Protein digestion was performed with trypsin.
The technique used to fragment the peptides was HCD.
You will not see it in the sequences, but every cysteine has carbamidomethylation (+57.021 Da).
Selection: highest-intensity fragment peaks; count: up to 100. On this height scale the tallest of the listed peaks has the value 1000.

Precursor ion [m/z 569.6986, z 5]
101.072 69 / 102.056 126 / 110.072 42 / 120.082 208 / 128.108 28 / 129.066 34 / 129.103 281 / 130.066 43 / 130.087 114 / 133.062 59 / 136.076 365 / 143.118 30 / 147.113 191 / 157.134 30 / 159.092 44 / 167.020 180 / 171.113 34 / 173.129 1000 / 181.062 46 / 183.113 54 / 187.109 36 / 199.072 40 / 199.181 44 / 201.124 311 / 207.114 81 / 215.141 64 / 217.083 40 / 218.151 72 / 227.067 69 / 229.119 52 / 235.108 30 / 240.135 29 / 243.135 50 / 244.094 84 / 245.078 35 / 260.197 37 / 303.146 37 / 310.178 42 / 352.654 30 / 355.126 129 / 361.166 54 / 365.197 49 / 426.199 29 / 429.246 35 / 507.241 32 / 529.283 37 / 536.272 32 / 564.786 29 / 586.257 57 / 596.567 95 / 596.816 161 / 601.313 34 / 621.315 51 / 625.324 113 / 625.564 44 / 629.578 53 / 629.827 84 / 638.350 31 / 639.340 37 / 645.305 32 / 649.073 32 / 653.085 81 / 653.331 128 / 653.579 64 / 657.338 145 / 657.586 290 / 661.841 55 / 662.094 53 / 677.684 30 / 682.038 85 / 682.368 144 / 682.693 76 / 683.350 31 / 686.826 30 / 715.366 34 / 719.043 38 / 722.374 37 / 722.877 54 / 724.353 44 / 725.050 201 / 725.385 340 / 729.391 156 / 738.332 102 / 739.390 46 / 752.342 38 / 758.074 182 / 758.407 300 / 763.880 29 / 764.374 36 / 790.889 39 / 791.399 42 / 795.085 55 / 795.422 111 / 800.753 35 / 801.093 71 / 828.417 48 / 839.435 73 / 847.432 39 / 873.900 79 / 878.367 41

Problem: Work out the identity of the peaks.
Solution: 147.113 y1+ +K, 218.151 y2+ +A, 729.391 y6+, 365.197 y6++, 429.246 y7++ +K, 529.283 y9++ +AE, 722.374 y12++ +KEE, 638.350 y16+++, 682.038 y17+++ +M, 725.050 y18+++ +E, 758.074 y19+++ +V, 800.753 y20+++ +Q, 201.124 b2+ +SL, 129.103 y1-H2O+, 130.087 y1-NH3+, 183.113 b2-H2O+, 173.129 a2+, 101.072 imm. Q, 102.056 imm. E, 682.368 y17+++ iso1, 722.877 y12++ iso1, 725.385 y18+++ iso1, 758.407 y19+++ iso1, 801.093 y20+++ iso1

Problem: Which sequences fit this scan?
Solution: {"SLEDQVEMLRTVKEEAEKPEREAK": "99%"}

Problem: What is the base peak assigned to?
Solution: The peak at m/z 173.129 comes from a2+, that is, the first 2 residues (SL), charge 1+, minus CO.

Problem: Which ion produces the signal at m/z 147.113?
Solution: m/z 147.113 represents y1+, namely the last residue (K), charge 1+.

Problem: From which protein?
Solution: Glucosidase 2 subunit beta (PRKCSH, P14314), residues 168 to 191.

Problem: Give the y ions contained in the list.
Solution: y1, y2, y6, y7, y9, y12, y16, y17, y18, y19 and y20.